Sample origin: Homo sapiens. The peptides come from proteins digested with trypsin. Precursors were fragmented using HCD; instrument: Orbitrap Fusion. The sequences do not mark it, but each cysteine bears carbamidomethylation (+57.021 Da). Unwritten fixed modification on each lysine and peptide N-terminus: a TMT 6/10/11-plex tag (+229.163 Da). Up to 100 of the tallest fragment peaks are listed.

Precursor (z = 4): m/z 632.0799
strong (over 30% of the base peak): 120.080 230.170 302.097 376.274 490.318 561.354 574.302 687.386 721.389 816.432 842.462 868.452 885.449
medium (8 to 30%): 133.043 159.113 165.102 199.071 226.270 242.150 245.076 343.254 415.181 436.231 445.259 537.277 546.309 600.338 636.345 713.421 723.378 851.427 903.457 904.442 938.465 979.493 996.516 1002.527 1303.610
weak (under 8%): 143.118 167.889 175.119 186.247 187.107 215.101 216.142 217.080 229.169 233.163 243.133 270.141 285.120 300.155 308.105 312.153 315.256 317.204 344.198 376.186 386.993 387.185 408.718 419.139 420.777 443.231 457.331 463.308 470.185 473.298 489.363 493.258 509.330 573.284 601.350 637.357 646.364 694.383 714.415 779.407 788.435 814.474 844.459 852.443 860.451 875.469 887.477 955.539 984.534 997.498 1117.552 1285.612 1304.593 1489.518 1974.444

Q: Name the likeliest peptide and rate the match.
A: SQELESVDEGLLQFCANK, confident, 99%

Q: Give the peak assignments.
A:
- 574.302: b3
- 561.354: y3
- 230.170: tag ion
- 490.318: y2
- 687.386: b4
- 721.389: y4
- 816.432: b5
- 376.274: y1
- 120.080: imm. F
- 302.097: internal-DEG
- 868.452: y5
- 885.449: b6-H2O
- 903.457: b6
- 445.259: b2
- 245.076: internal-DE
- 133.043: imm. C(cam)
- 242.150: internal-LQ
- 546.309: a3
- 159.113: internal-SV-CO
- 199.071: internal-ES-H2O
- 979.493: y6-NH3
- 996.516: y6
- 851.427: y5-NH3
- 1303.610: b10
- 1002.527: b7
- 415.181: internal-DEGL
- 875.469: a6
- 243.133: internal-EL
- 1285.612: b10-H2O
- 187.107: internal-SV
- 317.204: b1
- 308.105: internal-FC
- 788.435: a5
- 217.080: internal-ES
- 215.101: internal-VD
- 300.155: internal-EGL
- 1117.552: b8

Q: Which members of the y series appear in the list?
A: y1, y2, y3, y4, y5 and y6.